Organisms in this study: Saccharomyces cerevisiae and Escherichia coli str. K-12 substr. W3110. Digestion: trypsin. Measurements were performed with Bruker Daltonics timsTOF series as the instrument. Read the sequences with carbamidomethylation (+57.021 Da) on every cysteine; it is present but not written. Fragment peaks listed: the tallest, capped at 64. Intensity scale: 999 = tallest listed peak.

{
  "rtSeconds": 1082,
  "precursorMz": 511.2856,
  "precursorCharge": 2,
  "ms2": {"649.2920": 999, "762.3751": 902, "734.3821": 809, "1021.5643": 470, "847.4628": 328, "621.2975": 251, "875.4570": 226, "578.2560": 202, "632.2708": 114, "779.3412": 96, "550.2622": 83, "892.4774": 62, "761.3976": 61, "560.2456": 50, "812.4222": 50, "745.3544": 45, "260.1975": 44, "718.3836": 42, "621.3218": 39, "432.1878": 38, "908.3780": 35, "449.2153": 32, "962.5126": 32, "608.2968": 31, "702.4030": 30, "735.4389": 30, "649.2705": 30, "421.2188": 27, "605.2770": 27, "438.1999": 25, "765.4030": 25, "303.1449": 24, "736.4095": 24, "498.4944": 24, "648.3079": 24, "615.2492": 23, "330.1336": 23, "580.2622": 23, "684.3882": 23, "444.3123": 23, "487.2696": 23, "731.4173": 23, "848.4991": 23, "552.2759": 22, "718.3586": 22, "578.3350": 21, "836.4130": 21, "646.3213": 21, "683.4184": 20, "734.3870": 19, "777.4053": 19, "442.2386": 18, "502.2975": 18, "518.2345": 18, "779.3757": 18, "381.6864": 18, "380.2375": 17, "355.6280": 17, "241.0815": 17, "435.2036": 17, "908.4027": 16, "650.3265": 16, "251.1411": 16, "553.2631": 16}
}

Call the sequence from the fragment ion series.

With a charge of 2+, the precursor at m/z 511.2856 amounts to 1020.557 Da as a neutral molecule.

Start at 19.018 (water plus a proton) and follow the y series from the C-terminus:
y2 260.1975: +241.1797 = a gap, perhaps K + L/I
y4 444.3123: +184.1148 = a gap, perhaps A + L/I
y6 702.4030: +258.0907 = a mass that would fit E + E
Mass difference, last y ion to MH+: 319.16 = a gap, perhaps R + Y

From a start of one proton (1.007), the b ions read from the N-terminal end:
b? 449.2153: +448.2080 = a gap, not read here
b? 578.2560: +129.0407 = E
b? 649.2920: +71.0360 = A
b? 762.3751: +113.0831 = L/I
b? 875.4570: +113.0819 = L/I
The whole peptide (MH+ - H2O) lies 128.10 above the last b ion, matching K

The complement of y 702.4030 lies 129.05 from b 449.2153: E

Together the steps give <gap 319.16>EEALLK, with each open stretch written as its mass. Each L may be isoleucine.

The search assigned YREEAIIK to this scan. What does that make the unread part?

Gap 319.16 -> YR (319.164)
Peptide mass: 1020.560 Da (calculated).

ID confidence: 0.99
Peak identities: y_2+ at 260.20 | b_2-NH3+ at 303.14 | b_6++ at 381.69 | a_3+ at 421.22 | b_3-NH3+ at 432.19 | y_4+ at 444.31 | b_3+ at 449.22 | a_4+ at 550.26 | b_4-H2O+ at 560.25 | b_4+ at 578.26 | a_5+ at 621.30 | b_5-NH3+ at 632.27 | b_5+ at 649.29 | y_6-H2O+ at 684.39 | y_6+ at 702.40 | a_6+ at 734.38 | b_6-NH3+ at 745.35 | b_6+ at 762.38 | a_7+ at 847.46 | b_7+ at 875.46 | parent+ at 1021.56